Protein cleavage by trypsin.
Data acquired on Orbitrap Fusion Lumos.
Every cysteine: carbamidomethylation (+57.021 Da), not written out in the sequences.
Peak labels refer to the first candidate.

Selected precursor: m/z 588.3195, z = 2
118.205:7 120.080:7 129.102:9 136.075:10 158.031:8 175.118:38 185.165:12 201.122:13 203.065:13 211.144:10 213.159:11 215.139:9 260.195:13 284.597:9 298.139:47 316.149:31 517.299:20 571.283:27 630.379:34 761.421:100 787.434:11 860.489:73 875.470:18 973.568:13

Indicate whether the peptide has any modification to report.
Modifications to report: none.

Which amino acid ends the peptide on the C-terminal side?
K (lysine).

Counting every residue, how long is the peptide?
A total of 10 residues.

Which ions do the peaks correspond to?
y2 +LK at 260.20, y4 +EQ at 517.30, y5 +L at 630.38, y6 +M at 761.42, y7 +V at 860.49, y8 +I at 973.57, b2 +DS at 203.07, b3 +I at 316.15, y1-18 at 129.10, b3-18 at 298.14, internal IV-28 at 185.17, internal SI at 201.12, internal IV at 213.16

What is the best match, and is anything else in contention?
DSIVMLEQLK [99%]

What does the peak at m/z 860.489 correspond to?
The signal at m/z 860.489 is annotated y7: the last 7 residues (VMLEQLK), charge 1+.

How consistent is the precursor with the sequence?
Using the theoretical m/z of 588.3207, one obtains an error of -2.0 ppm.